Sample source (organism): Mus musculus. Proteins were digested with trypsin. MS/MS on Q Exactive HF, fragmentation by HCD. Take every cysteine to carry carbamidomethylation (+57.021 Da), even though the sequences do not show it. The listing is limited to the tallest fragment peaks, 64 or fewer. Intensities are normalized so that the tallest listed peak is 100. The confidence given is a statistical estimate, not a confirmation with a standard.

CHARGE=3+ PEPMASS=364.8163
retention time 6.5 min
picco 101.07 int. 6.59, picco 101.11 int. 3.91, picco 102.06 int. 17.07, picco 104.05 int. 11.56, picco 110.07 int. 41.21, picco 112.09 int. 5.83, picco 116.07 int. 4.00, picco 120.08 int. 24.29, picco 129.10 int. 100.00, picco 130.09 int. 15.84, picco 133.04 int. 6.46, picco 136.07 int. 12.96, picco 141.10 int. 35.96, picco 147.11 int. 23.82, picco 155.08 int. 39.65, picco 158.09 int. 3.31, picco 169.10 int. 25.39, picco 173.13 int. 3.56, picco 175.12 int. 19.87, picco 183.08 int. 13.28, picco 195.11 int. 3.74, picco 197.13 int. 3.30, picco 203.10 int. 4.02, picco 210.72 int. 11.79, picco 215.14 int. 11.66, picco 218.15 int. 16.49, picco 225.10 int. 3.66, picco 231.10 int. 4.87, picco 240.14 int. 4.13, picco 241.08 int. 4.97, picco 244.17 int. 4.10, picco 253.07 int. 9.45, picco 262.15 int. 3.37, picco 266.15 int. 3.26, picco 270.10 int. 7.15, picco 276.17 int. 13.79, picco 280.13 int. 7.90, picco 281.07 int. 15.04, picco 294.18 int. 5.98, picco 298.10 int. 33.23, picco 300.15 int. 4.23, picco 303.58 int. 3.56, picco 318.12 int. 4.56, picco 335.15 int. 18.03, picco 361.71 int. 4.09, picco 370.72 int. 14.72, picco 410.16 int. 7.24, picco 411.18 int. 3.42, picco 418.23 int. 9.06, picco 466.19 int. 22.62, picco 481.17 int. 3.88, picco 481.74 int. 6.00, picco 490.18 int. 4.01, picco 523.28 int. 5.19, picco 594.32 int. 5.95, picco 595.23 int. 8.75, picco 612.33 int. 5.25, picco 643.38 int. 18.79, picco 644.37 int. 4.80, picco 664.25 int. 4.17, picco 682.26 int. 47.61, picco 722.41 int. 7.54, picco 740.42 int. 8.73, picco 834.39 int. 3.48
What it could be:
#1 LCHSEMCR (confidence 99%)
Calculated mass: 1091.4311 Da; Mass error: -3.6 ppm; Bond coverage: 7 of 7; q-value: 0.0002; Taxon: Mus musculus; Measured neutral mass: 1091.427 Da; Residues the ladder does not order: none
Matched peaks: 102.06 = imm(E), 104.05 = imm(M), 110.07 = imm(H), 112.09 = imm(R-NH3), 133.04 = imm(C(cam)), 158.09 = y(1)-NH3, 175.12 = y(1), 318.12 = y(2)-NH3, 335.15 = y(2), 410.16 = y(6)^2, 411.18 = b(3), 466.19 = y(3), 481.17 = y(7)-H2O^2, 490.18 = y(7)^2, 595.23 = y(4), 664.25 = y(5)-H2O, 682.26 = y(5)